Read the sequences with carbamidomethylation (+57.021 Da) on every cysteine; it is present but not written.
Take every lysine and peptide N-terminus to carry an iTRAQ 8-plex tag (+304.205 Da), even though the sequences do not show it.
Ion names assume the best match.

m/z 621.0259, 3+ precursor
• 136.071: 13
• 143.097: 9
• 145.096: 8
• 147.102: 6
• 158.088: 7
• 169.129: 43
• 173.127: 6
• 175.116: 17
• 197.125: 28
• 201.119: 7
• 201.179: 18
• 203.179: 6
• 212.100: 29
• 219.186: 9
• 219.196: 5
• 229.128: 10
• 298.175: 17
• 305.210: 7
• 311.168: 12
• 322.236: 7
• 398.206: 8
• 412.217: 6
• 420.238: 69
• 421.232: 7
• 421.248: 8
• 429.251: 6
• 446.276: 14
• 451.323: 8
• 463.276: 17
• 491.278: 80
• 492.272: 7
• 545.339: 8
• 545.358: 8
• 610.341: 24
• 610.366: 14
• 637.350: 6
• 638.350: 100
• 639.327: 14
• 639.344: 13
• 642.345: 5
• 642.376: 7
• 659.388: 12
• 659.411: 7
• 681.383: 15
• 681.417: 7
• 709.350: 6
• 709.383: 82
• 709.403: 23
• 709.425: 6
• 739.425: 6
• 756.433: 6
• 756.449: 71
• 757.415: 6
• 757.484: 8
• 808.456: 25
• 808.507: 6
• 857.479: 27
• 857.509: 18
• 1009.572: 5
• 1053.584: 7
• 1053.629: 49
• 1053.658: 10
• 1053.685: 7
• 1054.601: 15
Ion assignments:
175.116 → y1
446.276 → y4
545.339 → y5
659.388 → y6
756.433 → y7
857.479 → y8
429.251 → y8²⁺
420.238 → b1
491.278 → b2
638.350 → b3
709.383 → b4
808.456 → b5
229.128 → y2-NH3
642.345 → y6-NH3
463.276 → a2
610.341 → a3
298.175 → internal-PVT
398.206 → internal-PNVS
412.217 → internal-VTPN
305.210 → whole tag
Peptide call: DAFAVPVTPNVSLAR
Confidence in the match: 0.99
Theoretical neutral mass: 1860.0412 Da
Precursor error: +7.9 ppm
Matched intensity: 48%
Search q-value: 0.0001
From protein: Ferritin (Ahy_A02g006583, A0A445EA24)
Species: Arachis hypogaea
Precursor neutral mass: 1860.056 Da
Order not fixed by the main ion series: P6-V7, S12-A14

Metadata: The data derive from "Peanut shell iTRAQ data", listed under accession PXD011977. Species: Arachis hypogaea. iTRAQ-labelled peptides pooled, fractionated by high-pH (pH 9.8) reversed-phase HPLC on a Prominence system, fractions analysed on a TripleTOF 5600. Experimental condition: run type: fraction series; material: shell; extract: high-pH reversed-phase peptide fraction; itraq channels: mixed treatment conditions. Proteolysis was carried out with trypsin. MS/MS acquired on TripleTOF 5600.